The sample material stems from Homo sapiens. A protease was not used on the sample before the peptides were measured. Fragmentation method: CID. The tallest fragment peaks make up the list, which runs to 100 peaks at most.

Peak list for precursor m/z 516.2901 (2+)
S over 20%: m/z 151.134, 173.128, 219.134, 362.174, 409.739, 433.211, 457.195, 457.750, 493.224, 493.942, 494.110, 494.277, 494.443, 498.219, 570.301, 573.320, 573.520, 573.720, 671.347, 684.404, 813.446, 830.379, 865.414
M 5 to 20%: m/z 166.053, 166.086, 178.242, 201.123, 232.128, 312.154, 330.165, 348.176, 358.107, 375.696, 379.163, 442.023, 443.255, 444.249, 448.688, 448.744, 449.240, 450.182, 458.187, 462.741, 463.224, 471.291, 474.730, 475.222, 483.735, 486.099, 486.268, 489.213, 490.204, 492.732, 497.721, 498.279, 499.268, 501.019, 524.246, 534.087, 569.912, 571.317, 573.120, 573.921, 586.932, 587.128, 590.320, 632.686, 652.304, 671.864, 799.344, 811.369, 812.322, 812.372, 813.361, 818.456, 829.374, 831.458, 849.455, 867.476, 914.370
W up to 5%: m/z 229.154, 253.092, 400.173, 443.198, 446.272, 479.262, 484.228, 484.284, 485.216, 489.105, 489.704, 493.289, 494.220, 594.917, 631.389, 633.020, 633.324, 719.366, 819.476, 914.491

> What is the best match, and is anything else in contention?
SLNKQIETV
Estimated confidence: 99%

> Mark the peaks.
a2: 173.128
b2: 201.123
y2: 219.134
y3-H2O: 330.165
y3: 348.176
b8-H2O(2+): 448.744
b8-NH3(2+): 449.240
b8(2+): 457.750
b5: 571.317
b6: 684.404
b7: 813.446
y7: 831.458
b8: 914.491
Probable co-eluting peptide: DHASIQM(ox)NV/2 at m/z 515.73, with y2 232.128, b2 253.092, y3 379.163, b5 524.246, b6 652.304, b7 799.344